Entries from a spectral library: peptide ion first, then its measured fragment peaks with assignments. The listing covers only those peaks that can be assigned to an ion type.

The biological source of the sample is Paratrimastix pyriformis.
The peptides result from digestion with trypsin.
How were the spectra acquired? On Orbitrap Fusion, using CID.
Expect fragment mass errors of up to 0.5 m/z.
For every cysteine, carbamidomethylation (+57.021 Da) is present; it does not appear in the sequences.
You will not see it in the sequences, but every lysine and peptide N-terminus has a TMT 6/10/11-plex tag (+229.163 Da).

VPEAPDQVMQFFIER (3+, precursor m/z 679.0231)
304.2[10.1] y2
417.3[16.2] y3
418.1[4.4] y3 iso1
484.0[27.2] b7²⁺
486.1[14.1] y7²⁺
533.5[100.0] b8²⁺
564.3[20.3] y4
565.3[8.0] y4 iso1
599.1[17.3] b9²⁺ or y9²⁺
626.3[51.8] b4
627.3[12.0] b4 iso1
705.7[29.0] y11²⁺
711.3[22.0] y5
712.4[10.8] y5 iso1
736.8[66.2] b11²⁺
810.2[22.8] b12²⁺
839.4[16.9] y6
866.7[19.6] b13²⁺
966.5[13.7] b7
967.5[6.9] b7 iso1
970.5[26.0] y7
1065.5[8.8] b8
1069.6[5.9] y8
1070.6[5.0] y8 iso1
Posterior probability: 99%

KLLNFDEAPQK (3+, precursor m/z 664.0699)
301.1[9.6] y3²⁺
376.3[8.7] y1
464.4[13.9] b4²⁺
504.3[6.8] y2
537.8[8.3] b5²⁺
595.4[100.0] b6²⁺
601.3[52.0] y3
602.4[9.3] y3 iso1
645.8[9.1] y9²⁺
672.4[6.1] y4
695.3[38.9] b8²⁺
702.3[8.3] y10²⁺
801.3[14.9] y5
1177.6[2.9] y8
1318.8[3.9] b7
Posterior probability: 99%